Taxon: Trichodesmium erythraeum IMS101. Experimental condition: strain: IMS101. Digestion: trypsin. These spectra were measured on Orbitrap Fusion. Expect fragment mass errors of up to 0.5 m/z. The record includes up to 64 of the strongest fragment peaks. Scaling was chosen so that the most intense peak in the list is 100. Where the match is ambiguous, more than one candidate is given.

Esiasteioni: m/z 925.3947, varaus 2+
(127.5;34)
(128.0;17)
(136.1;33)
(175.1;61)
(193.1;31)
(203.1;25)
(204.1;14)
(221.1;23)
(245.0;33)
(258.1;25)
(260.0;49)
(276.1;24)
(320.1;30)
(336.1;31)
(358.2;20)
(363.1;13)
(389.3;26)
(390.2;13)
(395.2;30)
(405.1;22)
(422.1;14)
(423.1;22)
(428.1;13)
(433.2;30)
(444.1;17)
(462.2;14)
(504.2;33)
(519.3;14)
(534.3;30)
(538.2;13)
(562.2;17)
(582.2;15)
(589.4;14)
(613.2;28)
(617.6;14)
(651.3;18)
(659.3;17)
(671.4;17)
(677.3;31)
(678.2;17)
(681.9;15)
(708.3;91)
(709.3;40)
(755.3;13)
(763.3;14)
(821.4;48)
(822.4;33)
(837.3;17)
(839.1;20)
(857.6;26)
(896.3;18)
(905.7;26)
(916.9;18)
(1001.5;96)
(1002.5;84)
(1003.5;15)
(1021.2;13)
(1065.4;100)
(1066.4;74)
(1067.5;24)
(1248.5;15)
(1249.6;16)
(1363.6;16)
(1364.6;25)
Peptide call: AMGYDSC[Carbamidomethyl]PM[Oxidation]IGFDIEK - 0.99
PTMs: carbamidomethylation on C7 and oxidation on M9
Chemical formula: C79H120N18O27S3
Protein: Nitroreductase (Tery_2657, Q111H3)
Position in protein: 141-156
Residues whose order the peaks leave open: A1-M2, P8-M9, E15-K16
Explained peaks: 276.1 is y2 +EK | 389.3 is y3 +I | 504.2 is y4 +D | 651.3 is y5 +F | 708.3 is y6 +G | 821.4 is y7 +I | 1065.4 is y9 +PM[Oxidation] | 613.2 is y10++ +C[Carbamidomethyl] | 203.1 is b2 +AM | 260.0 is b3 +G | 423.1 is b4 +Y | 538.2 is b5 +D | 258.1 is y2-H2O | 405.1 is b4-H2O | 175.1 is a2 | 395.2 is a4 | 136.1 is Imm-Y | 709.3 is y6 isotope | 1066.4 is y9 isotope